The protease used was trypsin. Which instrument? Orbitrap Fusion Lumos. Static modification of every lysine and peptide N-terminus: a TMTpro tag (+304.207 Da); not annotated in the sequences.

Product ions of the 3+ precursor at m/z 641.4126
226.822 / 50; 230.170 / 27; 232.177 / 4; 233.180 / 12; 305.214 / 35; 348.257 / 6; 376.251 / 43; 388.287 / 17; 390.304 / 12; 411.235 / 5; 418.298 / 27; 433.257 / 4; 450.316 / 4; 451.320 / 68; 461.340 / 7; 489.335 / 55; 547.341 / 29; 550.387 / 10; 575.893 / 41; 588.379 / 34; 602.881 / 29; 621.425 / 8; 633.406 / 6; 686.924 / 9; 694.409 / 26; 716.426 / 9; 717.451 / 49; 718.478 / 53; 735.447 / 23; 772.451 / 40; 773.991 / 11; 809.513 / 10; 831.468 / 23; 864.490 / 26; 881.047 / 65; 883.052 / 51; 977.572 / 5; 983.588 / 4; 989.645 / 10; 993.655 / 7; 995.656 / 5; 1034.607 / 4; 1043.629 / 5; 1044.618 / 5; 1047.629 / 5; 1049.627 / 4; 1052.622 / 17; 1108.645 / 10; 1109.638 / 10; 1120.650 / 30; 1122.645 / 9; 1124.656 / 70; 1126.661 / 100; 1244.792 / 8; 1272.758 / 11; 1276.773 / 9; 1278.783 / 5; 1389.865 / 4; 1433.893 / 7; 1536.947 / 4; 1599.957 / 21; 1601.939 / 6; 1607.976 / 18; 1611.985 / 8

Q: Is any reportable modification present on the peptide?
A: No, none to report.

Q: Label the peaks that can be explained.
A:
  451.320 y1 +K
  550.387 y2 +V
  621.425 y3 +A
  718.478 y4 +P
  575.893 y5++ +K
  633.406 y6++ +D
  1433.893 y8 +PA
  717.451 y8++
  773.991 y9++ +L
  376.251 b1 +A
  489.335 b2 +L
  772.451 b5 +PAD
  602.881 b6++ +K
  686.924 b8++ +PA
  348.257 a1
  461.340 a2
  716.426 internal-PADK
  305.214 intact tag

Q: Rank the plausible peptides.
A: ALPADKPAVK
Est. probability: 99%

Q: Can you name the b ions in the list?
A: b1, b2, b5, b6 and b8.

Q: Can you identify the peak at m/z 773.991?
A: The annotation at m/z 773.991 is y9++, which stands for the last 9 residues (LPADKPAVK), charge 2+.

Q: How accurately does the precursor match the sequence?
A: m/z (calc) = 641.4133; error = -1.2 ppm.

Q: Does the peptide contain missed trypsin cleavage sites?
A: None present.